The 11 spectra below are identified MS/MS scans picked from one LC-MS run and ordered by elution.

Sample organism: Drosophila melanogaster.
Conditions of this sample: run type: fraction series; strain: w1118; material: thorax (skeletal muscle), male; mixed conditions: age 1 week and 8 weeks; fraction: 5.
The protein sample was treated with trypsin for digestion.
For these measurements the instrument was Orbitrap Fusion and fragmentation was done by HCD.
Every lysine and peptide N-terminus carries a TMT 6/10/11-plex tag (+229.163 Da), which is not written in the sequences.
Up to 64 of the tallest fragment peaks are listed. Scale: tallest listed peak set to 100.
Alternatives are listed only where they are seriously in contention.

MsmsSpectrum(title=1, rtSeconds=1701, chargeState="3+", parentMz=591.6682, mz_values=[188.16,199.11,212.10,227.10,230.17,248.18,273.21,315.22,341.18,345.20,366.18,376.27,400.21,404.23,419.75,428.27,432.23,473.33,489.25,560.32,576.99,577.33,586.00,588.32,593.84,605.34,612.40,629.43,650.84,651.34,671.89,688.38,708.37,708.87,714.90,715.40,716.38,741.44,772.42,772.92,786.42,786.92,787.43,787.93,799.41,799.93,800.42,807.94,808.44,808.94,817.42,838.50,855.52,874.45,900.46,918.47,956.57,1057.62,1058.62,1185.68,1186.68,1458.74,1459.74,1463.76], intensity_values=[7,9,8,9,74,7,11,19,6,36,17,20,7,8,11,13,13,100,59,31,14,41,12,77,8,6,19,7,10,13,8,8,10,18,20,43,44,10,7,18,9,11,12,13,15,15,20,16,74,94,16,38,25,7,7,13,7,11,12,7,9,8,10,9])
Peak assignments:
473.33  y2
588.32  b4
230.17  cleaved tag
489.25  b3
716.38  b5
838.50  y5-NH3
345.20  b1
560.32  a4
855.52  y5
376.27  y1
714.90  y11++
612.40  y3-NH3
315.22  y3++
817.42  b6
799.41  b6-H2O
428.27  y5++
918.47  b7
651.34  b10++ iso1
432.23  b2
1058.62  y7 iso1
419.75  y5-NH3++
1057.62  y7
650.84  b10++
741.44  y4-NH3
227.10  int. PE
1186.68  y8 iso1
199.11  int. TP
404.23  a2
688.38  a5
956.57  y6
629.43  y3
900.46  b7-H2O
1185.68  y8
ID: DSGVQTTPERPK
Assignment confidence: confident, 99%
Formula: C70[13C]8H131N19[15N]2O25
Explained intensity: 58%
Order not fixed by the main ion series: P8-E9

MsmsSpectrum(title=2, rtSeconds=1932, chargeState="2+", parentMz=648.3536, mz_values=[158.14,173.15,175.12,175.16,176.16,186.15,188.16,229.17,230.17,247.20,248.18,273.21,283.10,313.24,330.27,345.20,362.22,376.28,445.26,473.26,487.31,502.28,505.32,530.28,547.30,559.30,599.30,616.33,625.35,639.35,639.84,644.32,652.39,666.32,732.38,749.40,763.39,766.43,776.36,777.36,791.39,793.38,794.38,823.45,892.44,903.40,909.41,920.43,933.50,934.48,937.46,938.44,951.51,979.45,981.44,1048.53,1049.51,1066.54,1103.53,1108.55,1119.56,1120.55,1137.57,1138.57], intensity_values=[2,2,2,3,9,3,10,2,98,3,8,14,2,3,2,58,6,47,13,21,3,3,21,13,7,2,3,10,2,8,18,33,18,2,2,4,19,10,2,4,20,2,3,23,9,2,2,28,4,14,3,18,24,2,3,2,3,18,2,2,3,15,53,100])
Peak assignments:
230.17  cleaved tag
345.20  b1
376.28  y1
644.32  b4
920.43  b6
951.51  y6
823.45  y5
473.26  b2
505.32  y2
791.39  b5
763.39  a5
652.39  y3
639.84  parent-NH3++
934.48  y6-NH3
445.26  a2
530.28  b3
616.33  a4
766.43  y4
892.44  a6
639.35  parent-H2O++
749.40  y4-NH3
933.50  y6-H2O
487.31  y2-H2O
502.28  a3
903.40  b6-NH3
ID: DQGNFEK
Assignment confidence: confident, 99%
Formula: C51[13C]8H92N12[15N]2O18
Explained intensity: 62%
Species: Drosophila melanogaster
Order not fixed by the main ion series: none

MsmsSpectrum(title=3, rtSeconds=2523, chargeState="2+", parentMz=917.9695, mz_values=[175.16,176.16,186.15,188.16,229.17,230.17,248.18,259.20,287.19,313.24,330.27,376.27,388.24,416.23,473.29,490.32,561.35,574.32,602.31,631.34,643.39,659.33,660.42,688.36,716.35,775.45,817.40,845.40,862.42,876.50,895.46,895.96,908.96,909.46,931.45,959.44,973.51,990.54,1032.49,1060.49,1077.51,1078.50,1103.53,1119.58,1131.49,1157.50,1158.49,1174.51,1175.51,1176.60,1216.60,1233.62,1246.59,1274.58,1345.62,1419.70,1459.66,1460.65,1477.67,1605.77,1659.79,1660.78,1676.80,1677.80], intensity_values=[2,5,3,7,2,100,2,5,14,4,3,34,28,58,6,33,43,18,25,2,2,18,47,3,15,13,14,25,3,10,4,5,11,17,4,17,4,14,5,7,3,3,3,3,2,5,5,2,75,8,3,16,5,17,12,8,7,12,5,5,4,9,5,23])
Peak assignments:
230.17  cleaved tag
1175.51  b9
416.23  b2
660.42  y4
561.35  y3
376.27  y1
490.32  y2
388.24  a2
602.31  b3
845.40  b6
574.32  a3
659.33  b4
959.44  b7
909.46  parent-NH3++
1274.58  b10
1233.62  y10
716.35  b5
817.40  a6
287.19  b1
990.54  y7
775.45  y5
1345.62  b11
1460.65  b12 iso1
908.96  parent-H2O++
876.50  y6
1419.70  y11
1176.60  y9
1459.66  b12
1060.49  b8
473.29  y2-NH3
1032.49  a8
259.20  a1
1246.59  a10
1157.50  b9-H2O
1158.49  b9-NH3
931.45  a7
973.51  y7-NH3
1119.58  y8
688.36  a5
1216.60  y10-NH3
631.34  a4
643.39  y4-NH3
ID: GEWGGENTDVANK
Assignment confidence: confident, 99%
Formula: C73[13C]8H125N19[15N]2O27
Explained intensity: 88%
Order not fixed by the main ion series: none

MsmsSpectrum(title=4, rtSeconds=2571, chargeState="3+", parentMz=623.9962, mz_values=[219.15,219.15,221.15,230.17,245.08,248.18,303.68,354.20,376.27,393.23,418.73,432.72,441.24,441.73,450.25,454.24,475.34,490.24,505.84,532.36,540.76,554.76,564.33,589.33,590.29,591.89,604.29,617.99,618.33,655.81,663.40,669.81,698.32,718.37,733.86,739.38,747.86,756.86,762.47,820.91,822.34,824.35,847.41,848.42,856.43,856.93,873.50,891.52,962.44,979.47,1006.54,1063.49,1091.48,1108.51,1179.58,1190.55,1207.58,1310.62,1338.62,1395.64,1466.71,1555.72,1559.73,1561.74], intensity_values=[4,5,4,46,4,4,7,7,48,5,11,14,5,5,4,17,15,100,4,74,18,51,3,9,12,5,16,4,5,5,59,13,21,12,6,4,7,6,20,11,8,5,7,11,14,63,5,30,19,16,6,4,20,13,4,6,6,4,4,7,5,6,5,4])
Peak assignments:
490.24  b6++
532.36  y3
663.40  y4
554.76  b7++
376.27  y1
230.17  cleaved tag
891.52  y6
698.32  b10++
1091.48  b7-NH3
762.47  y5
962.44  b6-NH3
604.29  b8++
979.47  b6
475.34  y2
432.72  b5++
1108.51  b7
669.81  b9++
718.37  b4-NH3
589.33  b3-NH3
303.68  b3++
1395.64  b10
847.41  b5-NH3
747.86  b11++
1207.58  b8
1190.55  b8-NH3
1006.54  y7
873.50  y6-H2O
393.23  b1
618.33  parent-NH3+++
1310.62  a9
245.08  int. ED
739.38  y11++
450.25  b2
1179.58  a8
1338.62  b9
617.99  parent-H2O+++
ID: YGREEDEVMGVK
Assignment confidence: confident, 99%
Formula: C75[13C]8H134N18[15N]2O26S
Explained intensity: 73%
Order not fixed by the main ion series: none

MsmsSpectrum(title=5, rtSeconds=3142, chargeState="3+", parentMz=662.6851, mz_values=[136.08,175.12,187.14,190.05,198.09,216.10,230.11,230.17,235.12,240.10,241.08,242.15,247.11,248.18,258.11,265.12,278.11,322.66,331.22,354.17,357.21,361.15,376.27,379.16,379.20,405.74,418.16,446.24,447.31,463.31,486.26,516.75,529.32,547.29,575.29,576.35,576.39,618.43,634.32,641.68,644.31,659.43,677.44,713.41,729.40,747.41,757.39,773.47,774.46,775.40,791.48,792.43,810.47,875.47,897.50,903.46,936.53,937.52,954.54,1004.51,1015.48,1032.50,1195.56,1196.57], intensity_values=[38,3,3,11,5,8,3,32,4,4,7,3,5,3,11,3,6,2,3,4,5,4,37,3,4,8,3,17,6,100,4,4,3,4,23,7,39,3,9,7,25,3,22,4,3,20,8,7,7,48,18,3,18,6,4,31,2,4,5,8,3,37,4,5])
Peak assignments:
463.31  y2
775.40  b5
576.39  y3
136.08  imm. Y
1032.50  b7
376.27  y1
230.17  cleaved tag
903.46  b6
644.31  b4-H2O
575.29  b3
677.44  y4
747.41  a5
791.48  y5
446.24  b2
258.11  int. QE
757.39  b5-H2O
216.10  int. NT
1004.51  a7
773.47  y5-H2O
774.46  y5-NH3
278.11  int. YN
875.47  a6
198.09  int. NT-H2O
954.54  y6
1196.57  b8 iso1
547.29  a3
240.10  int. QE-H2O
1195.56  b8
361.15  int. YNT-H2O
937.52  y6-NH3
659.43  y4-H2O
331.22  b1
1015.48  b7-NH3
242.15  int. IQ
230.11  int. QE-CO
379.16  int. YNT
936.53  y6-H2O
ID: TDESIQEYNTLSK
Assignment confidence: confident, 99%
Formula: C80[13C]8H142N18[15N]2O31
Explained intensity: 81%
Species: Drosophila melanogaster
Order not fixed by the main ion series: S4-I5

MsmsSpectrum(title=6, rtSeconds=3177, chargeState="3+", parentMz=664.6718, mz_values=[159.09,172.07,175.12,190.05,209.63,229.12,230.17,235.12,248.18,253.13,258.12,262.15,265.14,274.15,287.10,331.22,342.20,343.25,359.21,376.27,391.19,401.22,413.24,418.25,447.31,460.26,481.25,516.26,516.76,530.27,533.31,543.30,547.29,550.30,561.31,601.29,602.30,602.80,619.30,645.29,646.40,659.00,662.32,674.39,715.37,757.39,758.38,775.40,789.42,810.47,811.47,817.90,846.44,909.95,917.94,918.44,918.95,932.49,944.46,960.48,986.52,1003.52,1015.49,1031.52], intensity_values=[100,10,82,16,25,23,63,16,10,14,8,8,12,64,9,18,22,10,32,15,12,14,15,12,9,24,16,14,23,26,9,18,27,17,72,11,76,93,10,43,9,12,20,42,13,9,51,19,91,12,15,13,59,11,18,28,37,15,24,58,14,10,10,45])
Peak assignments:
159.09  imm. W
602.80  y10++ iso1
789.42  b5
175.12  y1
602.30  y10++
561.31  b3
274.15  y4++
230.17  cleaved tag
846.44  b6
960.48  b7
758.38  y6-NH3
1031.52  b8
645.29  y5-NH3
674.39  b4
359.21  b1
547.29  y4
530.27  y4-NH3
209.63  y3++
944.46  y7-NH3
460.26  b2
229.12  int. LD
516.76  y8++
662.32  y5
775.40  y6
543.30  b3-H2O
331.22  y2
481.25  y7++
932.49  a7
401.22  y3-NH3
659.00  parent-NH3+++
418.25  y3
265.14  y4-H2O++
1015.49  y8-NH3
172.07  int. GN
1003.52  a8
646.40  a4
533.31  a3
287.10  int. DGN
757.39  y6-H2O
258.12  int. AW
ID: ETTLDGNAWLDESRR
Assignment confidence: confident, 99%
Formula: C81[13C]4H135N24[15N]O30
Explained intensity: 79%
Species: Drosophila melanogaster
Order not fixed by the main ion series: none

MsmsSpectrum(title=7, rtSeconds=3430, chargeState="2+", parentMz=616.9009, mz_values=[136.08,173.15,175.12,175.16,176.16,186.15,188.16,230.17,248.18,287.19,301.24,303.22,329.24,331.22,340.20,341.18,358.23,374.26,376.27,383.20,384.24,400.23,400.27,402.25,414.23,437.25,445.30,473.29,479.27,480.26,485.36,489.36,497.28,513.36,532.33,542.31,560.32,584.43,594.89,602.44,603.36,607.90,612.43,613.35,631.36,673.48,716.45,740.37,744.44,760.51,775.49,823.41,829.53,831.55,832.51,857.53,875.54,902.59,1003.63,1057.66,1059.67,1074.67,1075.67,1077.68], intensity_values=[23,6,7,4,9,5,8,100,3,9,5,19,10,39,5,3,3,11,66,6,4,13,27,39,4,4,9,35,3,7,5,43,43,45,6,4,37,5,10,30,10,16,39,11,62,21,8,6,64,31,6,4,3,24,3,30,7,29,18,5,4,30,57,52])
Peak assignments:
230.17  cleaved tag
376.27  y1
744.44  b6
631.36  b5
489.36  y2
402.25  b2
331.22  b1
560.32  b4
473.29  b3
760.51  y5
602.44  y3
857.53  b7
902.59  y7
831.55  y6
673.48  y4
303.22  a1
607.90  parent-H2O++
374.26  a2
613.35  b5-H2O
603.36  a5
445.30  a3
716.45  a6
532.33  a4
584.43  y3-H2O
542.31  b4-H2O
384.24  b2-H2O
829.53  a7
ID: TAASALLK
Assignment confidence: confident, 99%
Formula: C50[13C]8H103N11[15N]2O15
Explained intensity: 60%
Species: Drosophila melanogaster
Order not fixed by the main ion series: none
Further peaks fit a co-eluting peptide: VALVYGQM(+15.99)NEPPGAR (3+), giving y1 175.12, y4 400.23, b2 400.27, y5 497.28, b3 513.36, b4 612.43, y7 740.37, b5 775.49, b6 832.51

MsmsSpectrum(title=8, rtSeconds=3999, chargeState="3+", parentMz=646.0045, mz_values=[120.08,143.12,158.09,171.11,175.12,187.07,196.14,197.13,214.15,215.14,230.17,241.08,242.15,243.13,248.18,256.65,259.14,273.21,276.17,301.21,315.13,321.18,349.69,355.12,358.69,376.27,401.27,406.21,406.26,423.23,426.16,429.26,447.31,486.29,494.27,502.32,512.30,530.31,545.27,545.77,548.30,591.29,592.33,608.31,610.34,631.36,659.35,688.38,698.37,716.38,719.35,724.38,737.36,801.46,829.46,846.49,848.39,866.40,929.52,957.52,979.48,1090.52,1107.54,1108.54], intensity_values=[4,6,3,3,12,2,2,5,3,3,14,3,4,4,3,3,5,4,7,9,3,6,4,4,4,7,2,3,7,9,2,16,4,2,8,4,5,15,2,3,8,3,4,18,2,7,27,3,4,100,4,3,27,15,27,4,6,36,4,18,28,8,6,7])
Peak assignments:
716.38  b5
866.40  y7
979.48  y8
659.35  b4
829.46  b6
737.36  y6
608.31  y5
957.52  b7
429.26  b2
801.46  a6
530.31  b3
230.17  cleaved tag
175.12  y1
301.21  b1
423.23  y3
1090.52  y9-NH3
494.27  y4
1108.54  y9 iso1
276.17  y2
631.36  a4
143.12  int. GL-CO
1107.54  y9
848.39  y7-H2O
512.30  b3-H2O
259.14  y2-NH3
698.37  b5-H2O
242.15  int. LQ
719.35  y6-H2O
243.13  int. LE
120.08  imm. F
273.21  a1
502.32  a3
929.52  a7
215.14  int. LE-CO
591.29  y5-NH3
171.11  int. GL
406.21  y3-NH3
688.38  a5
214.15  int. LQ-CO
158.09  y1-NH3
315.13  int. ENA
187.07  int. EG
401.27  a2
545.27  y9-H2O++
ID: AQTEGLQLEENAFTR
Assignment confidence: confident, 99%
Formula: C80[13C]4H135N22[15N]O29
Explained intensity: 86%
Species: Drosophila melanogaster
Order not fixed by the main ion series: none

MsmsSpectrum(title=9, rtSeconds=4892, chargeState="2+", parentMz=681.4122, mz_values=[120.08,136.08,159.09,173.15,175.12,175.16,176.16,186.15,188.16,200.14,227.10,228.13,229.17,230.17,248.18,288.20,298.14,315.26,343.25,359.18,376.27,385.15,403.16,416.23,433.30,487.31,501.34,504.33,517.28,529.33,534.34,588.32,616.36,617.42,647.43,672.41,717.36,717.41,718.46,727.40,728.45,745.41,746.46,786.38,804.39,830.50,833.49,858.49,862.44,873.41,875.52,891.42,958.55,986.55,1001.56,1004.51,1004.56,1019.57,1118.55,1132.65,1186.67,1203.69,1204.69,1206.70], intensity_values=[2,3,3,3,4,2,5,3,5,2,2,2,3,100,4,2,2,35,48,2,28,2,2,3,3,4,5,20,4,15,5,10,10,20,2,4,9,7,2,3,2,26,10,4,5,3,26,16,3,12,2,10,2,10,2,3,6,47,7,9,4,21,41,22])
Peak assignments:
230.17  cleaved tag
343.25  b1
1019.57  y6
315.26  a1
376.27  y1
745.41  b4
833.49  y5
504.33  y2
617.42  y3
858.49  b5
529.33  b2
746.46  y4
616.36  b3
986.55  b6
717.41  a4
501.34  a2
487.31  y2-NH3
672.41  parent-H2O++
727.40  b4-H2O
830.50  a5
159.09  imm. W
403.16  int. WSE
958.55  a6
1001.56  y6-H2O
385.15  int. WSE-H2O
728.45  y4-H2O
ID: IWSELQK
Assignment confidence: confident, 99%
Formula: C58[13C]8H106N12[15N]2O16
Explained intensity: 66%
Order not fixed by the main ion series: none

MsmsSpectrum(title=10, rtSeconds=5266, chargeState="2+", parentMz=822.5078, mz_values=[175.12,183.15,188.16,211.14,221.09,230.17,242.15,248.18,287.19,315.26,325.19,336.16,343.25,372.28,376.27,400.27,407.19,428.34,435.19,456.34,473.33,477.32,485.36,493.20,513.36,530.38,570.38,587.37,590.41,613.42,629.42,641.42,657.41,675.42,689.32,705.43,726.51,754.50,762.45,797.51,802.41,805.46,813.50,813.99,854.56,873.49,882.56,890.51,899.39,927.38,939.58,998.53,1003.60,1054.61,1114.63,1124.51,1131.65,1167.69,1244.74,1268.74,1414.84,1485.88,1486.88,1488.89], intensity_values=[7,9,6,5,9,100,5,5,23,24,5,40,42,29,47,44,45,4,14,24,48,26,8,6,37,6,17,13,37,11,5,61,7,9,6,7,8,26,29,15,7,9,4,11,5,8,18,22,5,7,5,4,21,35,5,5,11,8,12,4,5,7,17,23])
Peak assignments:
230.17  cleaved tag
641.42  b4
376.27  y1
400.27  b2
590.41  y3
513.36  b3
1054.61  b8
762.45  y5
372.28  a2
477.32  y2
754.50  b5
287.19  b1
890.51  y6
1003.60  y7
882.56  b6
1244.74  y9
1131.65  y8
613.42  a4
813.99  parent-NH3++
726.51  a5
873.49  y6-NH3
485.36  a3
1167.69  b9
705.43  y4
939.58  b7
1114.63  y8-NH3
242.15  int. LQ
854.56  a6
1268.74  b10
813.50  parent-H2O++
ID: GILQLQGDITK
Assignment confidence: confident, 99%
Formula: C68[13C]8H132N16[15N]2O21
Explained intensity: 59%
Species: Drosophila melanogaster
Order not fixed by the main ion series: none

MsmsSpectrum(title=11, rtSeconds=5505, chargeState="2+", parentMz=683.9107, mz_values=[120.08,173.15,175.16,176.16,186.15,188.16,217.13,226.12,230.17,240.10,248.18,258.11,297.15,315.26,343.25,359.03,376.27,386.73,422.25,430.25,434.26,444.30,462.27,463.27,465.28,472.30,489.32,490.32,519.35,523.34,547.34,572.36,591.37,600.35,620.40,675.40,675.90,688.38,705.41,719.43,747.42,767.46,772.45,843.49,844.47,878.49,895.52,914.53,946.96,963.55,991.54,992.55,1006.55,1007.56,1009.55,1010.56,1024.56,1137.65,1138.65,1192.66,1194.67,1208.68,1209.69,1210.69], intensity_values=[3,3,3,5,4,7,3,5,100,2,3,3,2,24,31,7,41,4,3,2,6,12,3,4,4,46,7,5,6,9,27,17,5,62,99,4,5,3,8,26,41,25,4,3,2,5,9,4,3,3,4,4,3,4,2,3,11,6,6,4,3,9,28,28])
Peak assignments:
230.17  cleaved tag
620.40  y3
600.35  b3
472.30  b2
747.42  b4
376.27  y1
343.25  b1
719.43  a4
767.46  y4
315.26  a1
572.36  a3
444.30  a2
1024.56  y6
523.34  y2
895.52  y5
675.90  parent-NH3++ iso1
878.49  y5-NH3
992.55  b6 iso1
991.54  b6
675.40  parent-NH3++
1007.56  y6-H2O iso1
1006.55  y6-H2O
258.11  int. EQ
120.08  imm. F
963.55  a6
844.47  b5
240.10  int. EQ-H2O
ID: LEQFPFK
Assignment confidence: confident, 99%
Formula: C61[13C]8H105N11[15N]2O15
Explained intensity: 72%
Species: Drosophila melanogaster
Order not fixed by the main ion series: none